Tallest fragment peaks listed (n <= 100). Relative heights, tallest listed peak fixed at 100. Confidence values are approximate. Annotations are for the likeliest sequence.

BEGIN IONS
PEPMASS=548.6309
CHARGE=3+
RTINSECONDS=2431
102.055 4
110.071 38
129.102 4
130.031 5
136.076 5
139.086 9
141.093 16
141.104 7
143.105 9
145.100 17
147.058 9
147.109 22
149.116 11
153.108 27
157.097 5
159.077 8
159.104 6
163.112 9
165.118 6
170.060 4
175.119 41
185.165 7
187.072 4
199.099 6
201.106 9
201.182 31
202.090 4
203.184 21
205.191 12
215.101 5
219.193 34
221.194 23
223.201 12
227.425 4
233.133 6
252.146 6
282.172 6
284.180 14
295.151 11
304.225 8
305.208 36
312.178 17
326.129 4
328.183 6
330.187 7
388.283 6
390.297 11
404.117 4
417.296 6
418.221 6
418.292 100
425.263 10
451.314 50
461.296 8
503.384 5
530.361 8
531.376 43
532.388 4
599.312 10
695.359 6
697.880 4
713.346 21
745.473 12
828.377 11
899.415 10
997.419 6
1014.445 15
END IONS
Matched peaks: 175.119 y1, 312.178 y2, 425.263 y3, 599.312 y4, 713.346 y5, 828.377 y6, 899.415 y7, 1014.445 y8, 418.292 b1, 531.376 b2, 745.473 b4, 295.151 y2-NH3, 997.419 y8-NH3, 390.297 a1, 503.384 a2, 110.071 imm(H)
Possible sequences: {"(itraq8)-LLVDADNC(pam)LHR": "good"}
Modified residues: an iTRAQ 8-plex tag on the N-terminus and propionamide on C8; Formula: C63[13C]7H118N21[15N]O21S; Theoretical neutral mass: 1642.8768 Da; Explained intensity: 40%; Cleavages seen: 10 of 10; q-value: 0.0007; Protein: Family with sequence similarity 120 member A (FAM120A, A0A452DWI5); Organism: Capra hircus; Order taken from the database: none

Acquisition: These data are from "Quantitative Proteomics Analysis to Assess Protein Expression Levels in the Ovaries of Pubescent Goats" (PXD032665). Sample species: Capra hircus. Recorded for this sample: strain: Anhui white goat; material: ovary; itraq mix: prepubertal and pubertal ovaries. Protease: trypsin. Acquisition was done on Q Exactive HF.